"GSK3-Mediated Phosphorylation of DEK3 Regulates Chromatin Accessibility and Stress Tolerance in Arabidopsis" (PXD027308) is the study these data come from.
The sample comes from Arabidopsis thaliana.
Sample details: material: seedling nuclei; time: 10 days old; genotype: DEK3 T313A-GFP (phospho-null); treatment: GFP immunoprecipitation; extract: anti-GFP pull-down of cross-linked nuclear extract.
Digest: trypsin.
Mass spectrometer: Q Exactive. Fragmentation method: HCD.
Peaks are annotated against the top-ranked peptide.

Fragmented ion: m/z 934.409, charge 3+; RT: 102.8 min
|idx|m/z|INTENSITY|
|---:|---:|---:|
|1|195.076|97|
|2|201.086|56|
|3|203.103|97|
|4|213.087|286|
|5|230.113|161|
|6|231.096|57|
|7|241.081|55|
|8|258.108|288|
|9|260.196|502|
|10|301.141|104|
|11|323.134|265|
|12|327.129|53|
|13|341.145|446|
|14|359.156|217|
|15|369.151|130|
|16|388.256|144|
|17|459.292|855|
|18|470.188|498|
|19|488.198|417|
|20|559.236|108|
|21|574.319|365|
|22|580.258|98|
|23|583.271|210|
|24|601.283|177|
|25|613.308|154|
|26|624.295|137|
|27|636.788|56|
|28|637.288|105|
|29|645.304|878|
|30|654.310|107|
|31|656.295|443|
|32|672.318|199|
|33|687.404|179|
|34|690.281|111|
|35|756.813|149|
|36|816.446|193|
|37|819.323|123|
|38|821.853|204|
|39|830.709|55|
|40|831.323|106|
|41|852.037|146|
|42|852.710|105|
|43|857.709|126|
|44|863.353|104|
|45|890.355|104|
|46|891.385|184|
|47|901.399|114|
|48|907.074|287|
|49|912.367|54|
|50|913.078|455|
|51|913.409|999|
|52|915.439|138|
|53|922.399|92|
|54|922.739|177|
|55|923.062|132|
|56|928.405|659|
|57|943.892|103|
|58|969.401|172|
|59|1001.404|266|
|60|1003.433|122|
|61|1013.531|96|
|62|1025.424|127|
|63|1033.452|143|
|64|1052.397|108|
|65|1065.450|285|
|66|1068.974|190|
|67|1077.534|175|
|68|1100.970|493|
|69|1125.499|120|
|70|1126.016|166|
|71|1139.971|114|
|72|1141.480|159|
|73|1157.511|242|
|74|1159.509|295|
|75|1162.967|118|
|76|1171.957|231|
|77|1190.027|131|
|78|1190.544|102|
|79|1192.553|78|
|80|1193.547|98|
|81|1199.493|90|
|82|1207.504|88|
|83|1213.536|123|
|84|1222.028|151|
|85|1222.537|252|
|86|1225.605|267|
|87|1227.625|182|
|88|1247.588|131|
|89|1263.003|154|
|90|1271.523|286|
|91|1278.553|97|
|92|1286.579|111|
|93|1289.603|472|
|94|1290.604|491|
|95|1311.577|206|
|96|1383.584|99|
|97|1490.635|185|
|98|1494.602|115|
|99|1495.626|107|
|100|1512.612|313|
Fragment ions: a2 = 203.10 | b2-H2O = 213.09 | TQ internal = 230.11 | b2 = 231.10 | QE internal = 258.11 | y2 = 260.20 | PDN internal = 327.13 | b3-H2O = 341.15 | b3 = 359.16 | y3 = 388.26 | y4 = 459.29 | b4-H2O = 470.19 | b4 = 488.20 | y5 = 574.32 | b10++ = 580.26 | b5-H2O = 583.27 | b5 = 601.28 | y11-CH4SO++ = 613.31 | y11-NH3++ = 636.79 | y11++ = 645.30 | b6-H2O = 654.31 | b6 = 672.32 | y6 = 687.40 | b13++ = 756.81 | y7 = 816.45 | y14++ = 821.85 | y22+++ = 857.71 | precursor-CH4SO+++ = 913.08 | precursor-CH4SO+++ isotope = 913.41 | b8 = 915.44 | precursor-H2O+++ = 928.41 | y16++ = 943.89 | y17-CH4SO++ = 969.40 | y17++ = 1001.40 | y9-CH4SO = 1013.53 | y18-CH4SO++ = 1033.45 | y18++ = 1065.45 | y19-CH4SO++ = 1068.97 | y19++ = 1100.97 | y20++ = 1157.51 | b10 = 1159.51 | b20-H2O++ = 1162.97 | b20++ = 1171.96 | y21-CH4SO++ = 1190.03 | y10 = 1192.55 | y10 isotope = 1193.55 | y21++ = 1222.03 | y21++ isotope = 1222.54 | y11-CH4SO = 1225.61 | b22-NH3++ = 1263.00 | b22++ = 1271.52 | y11 = 1289.60 | y11 isotope = 1290.60 | b13-H2O = 1494.60 | b13 = 1512.61
Top candidate: ETQELAKDEDMAEPDNM[Oxidation]EIDAQIK with a sodium ion in place of a proton (+21.982 Da) (unlocalised)
ID confidence: good, 90%
Next best: n/a